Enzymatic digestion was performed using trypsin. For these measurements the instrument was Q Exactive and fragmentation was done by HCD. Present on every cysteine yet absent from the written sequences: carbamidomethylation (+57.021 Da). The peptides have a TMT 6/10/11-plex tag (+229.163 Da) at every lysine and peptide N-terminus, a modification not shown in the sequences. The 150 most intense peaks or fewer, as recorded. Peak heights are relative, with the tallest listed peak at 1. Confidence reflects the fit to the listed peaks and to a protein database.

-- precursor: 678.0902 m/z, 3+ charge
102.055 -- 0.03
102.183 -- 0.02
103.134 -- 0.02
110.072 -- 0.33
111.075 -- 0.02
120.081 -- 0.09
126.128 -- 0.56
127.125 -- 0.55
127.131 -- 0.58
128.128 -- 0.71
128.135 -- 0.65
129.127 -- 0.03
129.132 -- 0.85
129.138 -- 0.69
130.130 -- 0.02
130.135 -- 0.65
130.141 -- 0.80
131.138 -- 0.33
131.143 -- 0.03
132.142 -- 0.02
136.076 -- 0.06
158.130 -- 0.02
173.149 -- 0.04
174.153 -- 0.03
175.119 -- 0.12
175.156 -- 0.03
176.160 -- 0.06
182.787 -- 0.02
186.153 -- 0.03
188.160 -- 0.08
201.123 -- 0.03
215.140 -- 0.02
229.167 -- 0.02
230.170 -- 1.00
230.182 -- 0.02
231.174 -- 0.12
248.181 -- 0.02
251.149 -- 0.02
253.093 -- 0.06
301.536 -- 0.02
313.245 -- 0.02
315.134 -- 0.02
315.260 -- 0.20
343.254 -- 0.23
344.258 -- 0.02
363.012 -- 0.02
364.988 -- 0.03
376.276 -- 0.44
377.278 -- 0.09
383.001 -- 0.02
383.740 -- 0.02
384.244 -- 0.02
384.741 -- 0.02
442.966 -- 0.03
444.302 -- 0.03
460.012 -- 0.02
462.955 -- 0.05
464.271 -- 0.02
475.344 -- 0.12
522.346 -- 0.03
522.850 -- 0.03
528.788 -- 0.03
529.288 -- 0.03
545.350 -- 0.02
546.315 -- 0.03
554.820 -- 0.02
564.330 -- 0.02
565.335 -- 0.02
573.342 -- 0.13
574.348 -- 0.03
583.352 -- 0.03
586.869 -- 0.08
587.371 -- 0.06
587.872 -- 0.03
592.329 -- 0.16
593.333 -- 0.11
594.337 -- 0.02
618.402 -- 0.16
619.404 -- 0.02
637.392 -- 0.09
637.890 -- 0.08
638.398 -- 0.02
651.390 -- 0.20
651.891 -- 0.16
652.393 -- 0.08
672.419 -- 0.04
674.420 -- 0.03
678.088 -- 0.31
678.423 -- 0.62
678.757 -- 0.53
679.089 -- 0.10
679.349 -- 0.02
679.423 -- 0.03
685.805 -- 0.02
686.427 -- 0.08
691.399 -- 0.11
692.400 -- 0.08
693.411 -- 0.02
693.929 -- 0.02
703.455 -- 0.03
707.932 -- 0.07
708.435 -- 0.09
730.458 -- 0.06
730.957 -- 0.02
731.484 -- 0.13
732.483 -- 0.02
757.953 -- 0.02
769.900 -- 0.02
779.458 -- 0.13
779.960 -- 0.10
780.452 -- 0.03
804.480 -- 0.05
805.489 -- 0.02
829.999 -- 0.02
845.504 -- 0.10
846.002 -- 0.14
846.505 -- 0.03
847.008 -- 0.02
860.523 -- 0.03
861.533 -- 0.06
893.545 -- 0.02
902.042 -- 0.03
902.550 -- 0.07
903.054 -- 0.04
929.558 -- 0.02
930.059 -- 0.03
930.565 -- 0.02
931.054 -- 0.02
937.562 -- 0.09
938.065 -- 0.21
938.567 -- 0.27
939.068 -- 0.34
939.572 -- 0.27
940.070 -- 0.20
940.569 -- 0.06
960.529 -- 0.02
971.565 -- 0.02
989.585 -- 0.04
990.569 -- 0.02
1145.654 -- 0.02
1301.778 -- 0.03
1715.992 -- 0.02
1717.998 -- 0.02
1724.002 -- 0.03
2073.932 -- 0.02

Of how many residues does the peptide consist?
11 amino acid residues.

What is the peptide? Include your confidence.
- ITELKEEIE[+14.0157]VK (confidence 0.90)

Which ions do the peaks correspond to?
102.055 E immonium, 126.128 tag reporter, 127.125 tag reporter, 127.131 tag reporter, 128.128 tag reporter, 128.135 tag reporter, 129.127 tag reporter, 129.132 tag reporter, 129.138 tag reporter, 130.130 tag reporter, 130.135 tag reporter, 130.141 tag reporter, 131.138 tag reporter, 131.143 tag reporter, 132.142 tag reporter isotope, 230.170 intact tag, 231.174 intact tag isotope, 315.260 a1, 343.254 b1, 344.258 b1 isotope, 376.276 y1, 377.278 y1 isotope, 444.302 b2, 475.344 y2, 522.346 b5^2, 522.850 b5^2 isotope, 545.350 a3, 573.342 b3, 574.348 b3 isotope, 586.869 b6^2, 587.371 b6^2 isotope, 587.872 b6^2 2nd isotope, 618.402 y3, 619.404 y3 isotope, 651.390 b7^2, 651.891 b7^2 isotope, 652.393 b7^2 2nd isotope, 672.419 parent-NH3^3, 678.088 parent^3, 678.423 parent^3 isotope, 678.757 parent^3 2nd isotope, 679.089 parent^3 3rd isotope, 686.427 b4, 707.932 b8^2, 708.435 b8^2 isotope, 730.458 y8^2, 730.957 y8^2 isotope, 731.484 y4, 732.483 y4 isotope, 779.458 b9^2, 779.960 b9^2 isotope, 845.504 y10^2, 846.002 y10^2 isotope, 846.505 y10^2 2nd isotope, 847.008 y10^2 3rd isotope, 860.523 y5, 971.565 y6-H2O, 1301.778 b7

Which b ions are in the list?
b1, b2, b3, b4, b5, b6, b7, b8 and b9.

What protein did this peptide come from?
Prefoldin subunit 4 (Pfdn4, Q3UWL8), residues 33 to 43.